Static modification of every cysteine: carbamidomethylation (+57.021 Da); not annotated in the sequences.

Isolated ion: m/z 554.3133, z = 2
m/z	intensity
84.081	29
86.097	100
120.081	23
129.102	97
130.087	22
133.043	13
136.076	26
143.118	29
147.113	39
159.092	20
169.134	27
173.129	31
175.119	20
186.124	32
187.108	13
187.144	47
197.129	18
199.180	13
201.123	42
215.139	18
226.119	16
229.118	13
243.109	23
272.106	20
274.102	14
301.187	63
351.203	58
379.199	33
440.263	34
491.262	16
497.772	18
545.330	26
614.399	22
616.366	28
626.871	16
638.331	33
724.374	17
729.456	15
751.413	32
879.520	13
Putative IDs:
1. LDKLFGTWK - confident
PTMs: none | Elemental formula: C54H82N12O13 | Precursor error: -0.3 ppm | Backbone bonds with an ion: 6 of 8 | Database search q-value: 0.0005 | From protein: Large ribosomal subunit protein uL4 C-terminal domain-containing protein (PSYICH_LOCUS5565, A0A9P0CRF0) | Location: 263-271 | Precursor neutral mass: 1106.612 Da | Stretches of unproven order: G6-W8
Annotation: y1+ at 147.113, y4+ at 491.262, y5+ at 638.331, y6+ at 751.413, y7+ at 879.520, y7++ at 440.263, y8++ at 497.772, b2+ at 229.118, y1-H2O+ at 129.102, y1-NH3+ at 130.087, a2+ at 201.123, K-NH3 immonium at 84.081, L/I immonium at 86.097, F immonium at 120.081, W immonium at 159.092

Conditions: The sample is from Psylliodes chrysocephalus. Experimental condition: material: whole body, adult females (pool of 4). Digest: trypsin. Fragmentation was carried out by HCD, with Q Exactive as the instrument.